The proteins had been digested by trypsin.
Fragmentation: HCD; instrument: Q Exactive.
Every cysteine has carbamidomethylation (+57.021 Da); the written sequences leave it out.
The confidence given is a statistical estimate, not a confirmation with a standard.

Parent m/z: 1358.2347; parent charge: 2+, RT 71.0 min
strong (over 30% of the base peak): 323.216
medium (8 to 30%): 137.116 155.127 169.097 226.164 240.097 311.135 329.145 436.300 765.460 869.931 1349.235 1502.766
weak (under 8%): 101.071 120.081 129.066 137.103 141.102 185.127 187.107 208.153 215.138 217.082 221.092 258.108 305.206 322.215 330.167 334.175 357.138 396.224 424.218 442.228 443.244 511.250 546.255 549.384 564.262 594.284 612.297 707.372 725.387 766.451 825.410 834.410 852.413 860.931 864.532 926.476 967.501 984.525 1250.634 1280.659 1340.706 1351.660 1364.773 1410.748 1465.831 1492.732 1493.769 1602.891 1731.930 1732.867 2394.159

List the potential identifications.
EQALSTLQLEHTSTQALVSELLPAK(+8)
Conf.: 99%
Lower-ranked matches: nothing close

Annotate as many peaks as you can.
101.071 Q immonium, 137.116 y1-H2O, 141.102 PA-CO internal, 155.127 y1, 169.097 PA internal, 185.127 AL internal, 187.107 VS internal, 208.153 y2-H2O, 215.138 TL internal, 217.082 SE internal, 226.164 y2, 240.097 b2-H2O, 258.108 b2, 305.206 y3-H2O, 311.135 b3-H2O, 323.216 y3, 329.145 b3, 330.167 SEL internal, 424.218 b4-H2O, 436.300 y4, 442.228 b4, 511.250 b5-H2O, 549.384 y5, 612.297 b6-H2O, 725.387 b7-H2O, 765.460 y7, 825.410 b15-H2O^2, 834.410 b15^2, 860.931 b16-H2O^2, 864.532 y8, 869.931 b16^2, 926.476 b17^2, 967.501 b9-NH3, 984.525 b9, 1250.634 b11, 1349.235 parent-H2O^2, 1364.773 y13, 1465.831 y14, 1602.891 y15, 1731.930 y16

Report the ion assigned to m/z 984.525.
m/z 984.525 corresponds to b9, i.e. the first 9 residues (EQALSTLQL), charge 1+.

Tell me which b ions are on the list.
b2, b3, b4, b9, b11, b15, b16 and b17.

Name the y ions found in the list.
y1, y2, y3, y4, y5, y7, y8, y13, y14, y15 and y16.

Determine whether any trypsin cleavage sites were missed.
The peptide contains none.